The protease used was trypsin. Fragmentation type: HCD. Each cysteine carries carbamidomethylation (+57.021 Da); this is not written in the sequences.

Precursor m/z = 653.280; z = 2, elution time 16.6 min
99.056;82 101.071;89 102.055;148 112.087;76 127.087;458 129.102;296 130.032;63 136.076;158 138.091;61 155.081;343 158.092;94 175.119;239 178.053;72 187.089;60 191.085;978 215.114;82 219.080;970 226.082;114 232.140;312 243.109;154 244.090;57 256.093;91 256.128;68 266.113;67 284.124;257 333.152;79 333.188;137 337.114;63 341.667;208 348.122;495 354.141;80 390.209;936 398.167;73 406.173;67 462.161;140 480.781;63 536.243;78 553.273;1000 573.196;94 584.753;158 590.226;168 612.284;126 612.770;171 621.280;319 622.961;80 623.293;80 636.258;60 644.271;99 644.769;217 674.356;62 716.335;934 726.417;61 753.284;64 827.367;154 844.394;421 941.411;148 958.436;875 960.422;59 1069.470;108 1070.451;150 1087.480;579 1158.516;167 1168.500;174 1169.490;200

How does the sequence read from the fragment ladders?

Precursor (2+) at m/z 653.280: neutral mass 1304.545 Da.

The y series goes from the C-terminus, and its starting value is water plus a proton (19.018):
y1 175.119: +156.101 = R
y2 232.140: +57.021 = G
y3 333.188: +101.048 = T
y4 390.209: +57.021 = G
y5 553.273: +163.064 = Y
y6 716.335: +163.062 = Y
y7 844.394: +128.059 = Q
y8 958.436: +114.042 = N
y9 1087.480: +129.044 = E
y10 1158.516: +71.036 = A
MH+ minus the last y ion: 147.04 = M(+15.99)

The b series is read from the N-terminus and starts from a proton (1.007):
b2 219.080: +218.073 = a gap (could be A + M(+15.99), or M + S, in either order)
b3 348.122: +129.042 = E
b4 462.161: +114.039 = N
b5 590.226: +128.065 = Q
b6 753.284: +163.058 = Y

Peptide: M[Oxidation]AENQYYGTGR | calculated mass: 1304.546 Da.

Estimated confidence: high
Peak annotations: Q immonium 101.071; E immonium 102.055; R-NH3 immonium 112.087; Y immonium 136.076; b2-CH4SO 155.081; y1-NH3 158.092; y1 175.119; a2 191.085; y2-NH3 215.114; b2 219.080; int EN-H2O 226.082; y2 232.140; int NQ 243.109; int EN 244.090; b3-CH4SO 284.124; y3 333.188; b3 348.122; y4 390.209; b4-CH4SO 398.167; int NQY 406.173; b4 462.161; y5-NH3 536.243; y5 553.273; b5-NH3 573.196; b5 590.226; p-CH4SO 2+ 621.280; p-H2O 2+ 644.271; p-NH3 2+ 644.769; y6 716.335; b6 753.284; y7-NH3 827.367; y7 844.394; y8-NH3 941.411; y8 958.436; y9-H2O 1069.470; y9-NH3 1070.451; y9 1087.480; y10 1158.516